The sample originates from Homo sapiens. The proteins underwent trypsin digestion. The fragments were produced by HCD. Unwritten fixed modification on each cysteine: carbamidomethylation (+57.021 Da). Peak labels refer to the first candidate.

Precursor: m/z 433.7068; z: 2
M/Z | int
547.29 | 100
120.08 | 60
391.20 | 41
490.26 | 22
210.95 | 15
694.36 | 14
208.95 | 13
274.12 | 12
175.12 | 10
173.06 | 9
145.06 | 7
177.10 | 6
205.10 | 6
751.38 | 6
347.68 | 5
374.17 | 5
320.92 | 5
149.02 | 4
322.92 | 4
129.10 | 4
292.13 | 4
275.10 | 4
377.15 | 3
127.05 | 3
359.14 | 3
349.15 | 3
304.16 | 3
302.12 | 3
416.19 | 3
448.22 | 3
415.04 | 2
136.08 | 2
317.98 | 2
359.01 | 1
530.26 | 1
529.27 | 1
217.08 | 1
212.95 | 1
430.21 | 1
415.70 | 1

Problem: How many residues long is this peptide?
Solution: Its length is 8 residues.

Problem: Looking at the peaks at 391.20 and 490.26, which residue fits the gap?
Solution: For a gap of 99.06, the match is valine (V), with residue mass 99.07.

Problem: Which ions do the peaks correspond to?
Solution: {"547.29": "y_5", "120.08": "imm(F)", "391.20": "y_3", "490.26": "y_4", "694.36": "y_6", "175.12": "y_1", "173.06": "b_2", "145.06": "a_2", "177.10": "int(GF-CO)", "205.10": "int(GF)", "751.38": "y_7", "347.68": "y_6 2+", "374.17": "y_3-NH3", "292.13": "a_3", "377.15": "b_4", "359.14": "b_4-H2O", "349.15": "a_4", "304.16": "y_2", "302.12": "b_3-H2O", "530.26": "y_5-NH3", "529.27": "y_5-H2O", "217.08": "int(SE)"}

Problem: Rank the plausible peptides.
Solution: N[+0.9840]GFGVSER
P(correct): 99%

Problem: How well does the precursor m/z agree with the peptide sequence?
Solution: By calculation the m/z is 433.7038, which means an error of +7.0 ppm.

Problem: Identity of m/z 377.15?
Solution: m/z 377.15 corresponds to b_4, i.e. the first 4 residues (NGFG), charge 1+.

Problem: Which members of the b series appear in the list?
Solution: b2 and b4.